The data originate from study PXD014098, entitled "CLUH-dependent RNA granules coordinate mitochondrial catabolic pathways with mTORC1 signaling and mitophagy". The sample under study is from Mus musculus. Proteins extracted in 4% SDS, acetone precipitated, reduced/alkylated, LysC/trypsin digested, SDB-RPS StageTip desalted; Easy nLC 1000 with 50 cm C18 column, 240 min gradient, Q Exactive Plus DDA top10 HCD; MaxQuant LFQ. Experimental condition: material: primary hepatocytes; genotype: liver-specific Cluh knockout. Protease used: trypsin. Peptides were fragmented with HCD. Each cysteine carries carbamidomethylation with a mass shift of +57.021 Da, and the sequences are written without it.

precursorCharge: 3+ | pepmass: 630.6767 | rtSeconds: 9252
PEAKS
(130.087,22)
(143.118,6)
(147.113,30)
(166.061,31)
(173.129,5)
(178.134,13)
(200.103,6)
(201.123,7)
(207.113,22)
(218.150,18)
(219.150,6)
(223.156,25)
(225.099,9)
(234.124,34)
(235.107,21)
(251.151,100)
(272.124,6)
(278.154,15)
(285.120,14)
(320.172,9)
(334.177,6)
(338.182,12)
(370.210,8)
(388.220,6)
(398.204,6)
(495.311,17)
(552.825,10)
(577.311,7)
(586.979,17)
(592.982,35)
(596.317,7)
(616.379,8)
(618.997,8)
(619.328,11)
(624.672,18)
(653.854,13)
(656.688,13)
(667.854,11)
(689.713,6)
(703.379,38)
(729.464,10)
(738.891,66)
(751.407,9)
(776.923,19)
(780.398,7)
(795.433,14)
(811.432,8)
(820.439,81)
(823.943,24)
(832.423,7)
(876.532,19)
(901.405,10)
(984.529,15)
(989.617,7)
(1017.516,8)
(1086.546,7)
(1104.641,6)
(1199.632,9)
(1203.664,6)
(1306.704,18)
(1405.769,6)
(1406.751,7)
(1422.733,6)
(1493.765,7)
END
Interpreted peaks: y1 +K (147.113) | y2 +A (218.150) | y5 +REI (616.379) | y6 +L (729.464) | y7 +F (876.532) | y8 +I (989.617) | y8++ (495.311) | y9 +D (1104.641) | y9++ (552.825) | y11 +SD (1306.704) | y11++ (653.854) | y12 +V (1405.769) | y13++ +F (776.923) | y14++ +S (820.439) | y15+++ +H (592.982) | b2 +LH (251.151) | b3 +S (338.182) | b8 (901.405) | b13++ (780.398) | y1-NH3 (130.087) | y2-NH3 (201.123) | y14-H2O++ (811.432) | b3-H2O (320.172) | b4-H2O++ (234.124) | a2 (223.156) | precursor-H2O+++ (624.672) | internal SF-CO (207.113) | internal HS (225.099) | internal SF (235.107) | internal SFV (334.177)
Peptide: LHSFVSDDIFLREIAK
P(correct): 0.99
Chemical formula: C87H136N22O25
Error: +1.9 ppm
Intensity explained: 59%
Backbone bonds with an ion: 13 of 15
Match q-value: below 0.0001
Protein match: Glycogen phosphorylase, liver form (Pygl, Q9ET01)
Residues: 522-537
Organism: Mus musculus
Order not fixed by the main ion series: S6-D7, R12-E13